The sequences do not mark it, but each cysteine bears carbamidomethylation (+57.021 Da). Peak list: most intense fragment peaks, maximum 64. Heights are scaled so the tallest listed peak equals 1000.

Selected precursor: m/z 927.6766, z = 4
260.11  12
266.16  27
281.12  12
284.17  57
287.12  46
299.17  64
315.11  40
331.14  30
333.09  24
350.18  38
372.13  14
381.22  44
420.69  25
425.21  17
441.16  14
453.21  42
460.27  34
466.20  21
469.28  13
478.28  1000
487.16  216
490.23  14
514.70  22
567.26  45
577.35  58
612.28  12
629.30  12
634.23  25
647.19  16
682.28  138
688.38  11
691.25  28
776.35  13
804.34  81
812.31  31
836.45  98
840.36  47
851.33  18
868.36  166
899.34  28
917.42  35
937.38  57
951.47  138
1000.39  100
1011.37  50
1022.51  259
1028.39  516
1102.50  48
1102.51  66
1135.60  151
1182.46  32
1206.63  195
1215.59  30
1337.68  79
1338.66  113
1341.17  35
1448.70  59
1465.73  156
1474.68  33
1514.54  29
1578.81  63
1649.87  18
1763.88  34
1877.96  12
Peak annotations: 478.28 -> y4, 1028.39 -> b8, 1022.51 -> y9, 487.16 -> internal-PGCGD, 1206.63 -> y11, 868.36 -> b7, 1465.73 -> y13, 1135.60 -> y10, 951.47 -> y8, 682.28 -> b6, 1000.39 -> a8, 836.45 -> y7, 1337.68 -> y12, 299.17 -> internal-LNA, 1578.81 -> y14, 1448.70 -> y13-NH3, 577.35 -> y5, 284.17 -> y2, 1011.37 -> b8-NH3, 840.36 -> a7, 567.26 -> b5, 381.22 -> y3, 453.21 -> b4, 315.11 -> internal-CPG, 1763.88 -> y16, 460.27 -> y4-H2O, 1182.46 -> b10, 331.14 -> internal-QMA, 1514.54 -> b13, 266.16 -> y2-H2O, 634.23 -> internal-PGCGDF, 333.09 -> internal-CGD, 514.70 -> b8++, 466.20 -> internal-DVHN, 851.33 -> b7-NH3, 425.21 -> a4, 372.13 -> internal-PGCG, 260.11 -> internal-QM, 688.38 -> y6-NH3
Top candidate: TDVHNDWCPGCGDFGILNAIQMALADMQVPPHK
Confidence: 99%
Alternative assignments: none
Modifications: only the fixed ones; Share of listed intensity explained: 83%; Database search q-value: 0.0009; Protein: 2:oxoacid-ferredoxin oxidoreductase, beta subunit (NVIE_029490, A0A060HW13); Observed mass: 3706.677 Da; Residues the ladder does not order: T1-H4, P9-G10, C11-D13, F14-L17, N18-A19, M27-Q28, H32-K33

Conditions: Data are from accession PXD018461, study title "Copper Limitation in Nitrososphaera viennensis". The sample material stems from Nitrososphaera viennensis EN76. Recorded for this sample: strain: EN76; material: cells; treatment: copper limitation (TETA chelator); time: 13 days; extract: TRIzol protein extract. The proteins were cleaved with trypsin. Measurements were performed with Q Exactive Plus as the instrument. Fragment peaks have been charge-reduced to 1+ wherever their charge could be determined.